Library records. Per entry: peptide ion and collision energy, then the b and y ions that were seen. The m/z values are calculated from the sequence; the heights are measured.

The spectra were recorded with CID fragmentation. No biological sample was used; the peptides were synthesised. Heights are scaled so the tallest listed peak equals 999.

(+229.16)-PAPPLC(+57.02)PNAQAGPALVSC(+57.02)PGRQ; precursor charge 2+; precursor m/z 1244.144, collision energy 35
398.26 = 190 "b2" / 457.25 = 60 "y4" / 495.31 = 20 "b3" / 617.28 = 40 "y5" / 704.31 = 130 "y6" /
705.45 = 140 "b5" / 706.36 = 50 "y14 2+" / 803.38 = 120 "y7" / 811.91 = 20 "y16 2+" / 865.48 = 180 "b6" /
891.92 = 20 "y17 2+" / 916.47 = 70 "y8" / 987.50 = 20 "y9" / 996.99 = 40 "y19 2+" / 1045.52 = 999 "y20 2+" /
1076.58 = 50 "b8" / 1084.56 = 110 "y10" / 1141.58 = 170 "y11" / 1147.61 = 60 "b9" / 1171.11 = 240 "b21 2+" /
1212.62 = 230 "y12" / 1275.67 = 80 "b10" / 1340.67 = 60 "y13" / 1346.71 = 100 "b11" / 1403.73 = 60 "b12" /
1411.71 = 50 "y14" / 1525.75 = 20 "y15" / 1571.82 = 30 "b14" / 1622.81 = 340 "y16" / 1684.90 = 50 "b15" /
1782.84 = 90 "y17" / 1783.97 = 180 "b16" / 1871.00 = 20 "b17" / 1895.92 = 20 "y18" / 1992.97 = 50 "y19"

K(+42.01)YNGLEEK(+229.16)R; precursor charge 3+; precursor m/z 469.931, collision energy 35
266.69 = 90 "y2 2+" / 331.21 = 40 "y3 2+" / 334.18 = 70 "b2" / 395.73 = 20 "y4 2+" / 448.22 = 30 "b3" /
452.28 = 100 "y5 2+" / 480.79 = 90 "y6 2+" / 537.81 = 999 "y7 2+" / 618.32 = 10 "b5" / 619.34 = 290 "y8 2+"

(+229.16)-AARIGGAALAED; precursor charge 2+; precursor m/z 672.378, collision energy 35
301.21 = 30 "b1" / 372.24 = 10 "b2" / 413.76 = 30 "b7 2+" / 447.21 = 10 "y4" / 449.28 = 110 "b8 2+" /
486.76 = 30 "y10 2+" / 505.82 = 310 "b9 2+" / 522.28 = 20 "y11 2+" / 528.35 = 60 "b3" / 541.34 = 400 "b10 2+" /
589.28 = 30 "y6" / 605.86 = 999 "b11 2+" / 641.43 = 210 "b4" / 646.30 = 70 "y7" / 698.45 = 20 "b5" /
703.33 = 10 "y8" / 755.47 = 20 "b6" / 816.41 = 10 "y9" / 826.51 = 30 "b7" / 897.55 = 70 "b8" /
1010.63 = 80 "b9" / 1043.55 = 70 "y11" / 1081.67 = 80 "b10"

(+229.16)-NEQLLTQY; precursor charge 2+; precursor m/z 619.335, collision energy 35
182.08 = 20 "y1" / 310.14 = 190 "y2" / 344.21 = 20 "b1" / 411.19 = 430 "y3" / 473.26 = 70 "b2" /
524.27 = 120 "y4" / 601.31 = 230 "b3" / 637.36 = 40 "y5" / 714.40 = 290 "b4" / 765.41 = 50 "y6" /
827.48 = 999 "b5" / 894.46 = 170 "y7" / 928.53 = 450 "b6" / 1056.59 = 50 "b7"

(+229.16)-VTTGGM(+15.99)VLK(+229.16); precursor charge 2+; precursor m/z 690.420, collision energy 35
329.24 = 799 "b1" / 376.28 = 999 "y1" / 430.29 = 400 "b2" / 489.36 = 400 "y2" / 531.33 = 400 "b3" /
588.36 = 400 "b4" / 645.38 = 200 "b5" / 792.41 = 200 "b6" / 849.51 = 200 "y6" / 891.48 = 200 "b7" /
950.55 = 200 "y7" / 1004.56 = 400 "b8" / 1051.60 = 799 "y8"

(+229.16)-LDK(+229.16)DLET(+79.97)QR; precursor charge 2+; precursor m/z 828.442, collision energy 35
303.18 = 180 "y2" / 343.25 = 40 "b1" / 458.28 = 380 "b2" / 465.79 = 10 "b4 2+" / 484.19 = 30 "y3" /
586.85 = 40 "b6 2+" / 599.81 = 60 "y7 2+" / 613.23 = 20 "y4" / 657.32 = 50 "y8 2+" / 677.36 = 10 "b7 2+" /
726.32 = 360 "y5" / 741.39 = 60 "b8 2+" / 815.54 = 50 "b3" / 841.35 = 20 "y6" / 930.57 = 999 "b4" /
1043.65 = 50 "b5" / 1172.69 = 220 "b6" / 1198.60 = 220 "y7" / 1313.63 = 20 "y8" / 1353.71 = 10 "b7" /
1481.77 = 30 "b8"

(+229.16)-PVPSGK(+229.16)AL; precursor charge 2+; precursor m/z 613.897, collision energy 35
327.22 = 10 "b1" / 401.26 = 20 "y6 2+" / 426.29 = 450 "b2" / 512.83 = 100 "b6 2+" / 548.35 = 160 "b7 2+" /
560.40 = 20 "y3" / 617.42 = 20 "y4" / 704.45 = 30 "y5" / 801.50 = 999 "y6" / 900.57 = 60 "y7"

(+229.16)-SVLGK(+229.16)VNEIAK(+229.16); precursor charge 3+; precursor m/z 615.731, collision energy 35
317.20 = 122 "b1" / 376.28 = 195 "y1" / 416.27 = 171 "b2" / 447.31 = 366 "y2" / 472.32 = 439 "b5 2+" /
521.85 = 244 "b6 2+" / 529.35 = 171 "b3" / 560.40 = 366 "y3" / 578.88 = 439 "b7 2+" / 586.38 = 49 "b4" /
630.41 = 97 "y7 2+" / 643.40 = 999 "b8 2+" / 658.92 = 268 "y8 2+" / 689.44 = 146 "y4" / 699.94 = 487 "b9 2+" /
715.46 = 268 "y9 2+" / 735.46 = 195 "b10 2+" / 764.99 = 317 "y10 2+" / 803.48 = 268 "y5" / 902.55 = 122 "y6"

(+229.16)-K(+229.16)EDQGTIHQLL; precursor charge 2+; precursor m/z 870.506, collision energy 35
508.79 = 10 "b5 2+" / 510.30 = 70 "y4" / 559.32 = 30 "b6 2+" / 587.43 = 20 "b1" / 615.86 = 100 "b7 2+" /
623.39 = 20 "y5" / 684.39 = 320 "b8 2+" / 716.47 = 40 "b2" / 724.44 = 10 "y6" / 748.42 = 999 "b9 2+" /
781.46 = 40 "y7" / 804.96 = 869 "b10 2+" / 831.50 = 340 "b3" / 909.52 = 40 "y8" / 959.56 = 20 "b4" /
1016.58 = 10 "b5" / 1024.54 = 20 "y9" / 1117.63 = 50 "b6" / 1230.71 = 160 "b7" / 1367.77 = 40 "b8"